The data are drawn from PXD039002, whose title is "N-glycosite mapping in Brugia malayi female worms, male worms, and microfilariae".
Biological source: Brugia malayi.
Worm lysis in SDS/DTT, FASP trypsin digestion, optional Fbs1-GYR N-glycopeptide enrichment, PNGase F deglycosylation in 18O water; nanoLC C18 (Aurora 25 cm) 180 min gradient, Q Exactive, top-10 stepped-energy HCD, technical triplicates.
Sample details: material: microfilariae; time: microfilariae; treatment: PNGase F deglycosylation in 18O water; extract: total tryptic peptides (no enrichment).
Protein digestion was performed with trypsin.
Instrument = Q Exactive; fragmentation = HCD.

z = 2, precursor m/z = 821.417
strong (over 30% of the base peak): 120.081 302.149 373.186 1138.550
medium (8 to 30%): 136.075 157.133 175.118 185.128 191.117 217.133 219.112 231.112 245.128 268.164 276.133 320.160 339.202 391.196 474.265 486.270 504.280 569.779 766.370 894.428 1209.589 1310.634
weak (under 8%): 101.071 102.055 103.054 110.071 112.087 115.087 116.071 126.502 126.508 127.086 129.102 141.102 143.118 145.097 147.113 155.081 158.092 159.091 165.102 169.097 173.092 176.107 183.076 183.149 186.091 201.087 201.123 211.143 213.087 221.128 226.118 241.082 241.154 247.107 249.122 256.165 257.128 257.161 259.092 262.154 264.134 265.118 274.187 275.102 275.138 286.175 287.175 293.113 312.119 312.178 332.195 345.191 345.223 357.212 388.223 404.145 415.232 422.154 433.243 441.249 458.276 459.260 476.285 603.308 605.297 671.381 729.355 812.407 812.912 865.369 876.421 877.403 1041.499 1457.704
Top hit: IAFTAPFQYEEAVR (prob. 0.99)
Modified residues: none; Elemental formula: C77H112N18O22; Theoretical neutral mass: 1640.8199 Da; Share of listed intensity explained: 82%; Organism: Brugia malayi; Observed mass: 1640.819 Da; Residues whose order the peaks leave open: I1-A2
Peak identities:
- 1138.55: y9
- 120.08: imm. F
- 302.15: int(AFT-H2O)
- 373.19: int(PFQ)
- 185.13: b2
- 231.11: int(FT-H2O)
- 157.13: a2
- 217.13: int(PF-CO)
- 175.12: y1
- 1209.59: y10
- 245.13: int(PF)
- 569.78: y9^2+
- 766.37: y6
- 136.08: imm. Y
- 191.12: int(AF-CO)
- 320.16: int(AFT)
- 486.27: b5-H2O
- 391.20: int(AFTA)
- 1310.63: y11
- 276.13: int(FQ)
- 504.28: b5
- 219.11: int(AF)
- 474.27: y4
- 894.43: y7
- 345.22: y3
- 249.12: int(FT)
- 1041.50: y8
- 101.07: imm. Q
- 476.29: a5
- 169.10: int(AP)
- 605.30: y10^2+
- 221.13: int(FT-CO)
- 433.24: b4
- 173.09: int(TA)
- 332.20: b3
- 145.10: int(TA-CO)
- 603.31: y5
- 415.23: b4-H2O
- 141.10: int(AP-CO)
- 293.11: int(YE)
- 158.09: y1-NH3
- 812.91: precursor-H2O^2+ M+1
- 102.06: imm. E
- 241.08: int(EE-H2O)
- 729.36: y12^2+
- 877.40: y7-NH3
- 265.12: int(YE-CO)
- 259.09: int(EE)
- 183.08: int(EA-H2O)
- 155.08: int(TA-H2O)
- 275.10: int(YE-H2O)
- 1457.70: y12
- 201.09: int(EA)
- 404.15: int(YEE-H2O)
- 812.41: precursor-H2O^2+
- 274.19: y2
- 257.16: y2-NH3
- 112.09: imm. R-NH3
- 876.42: y7-H2O
- 422.15: int(YEE)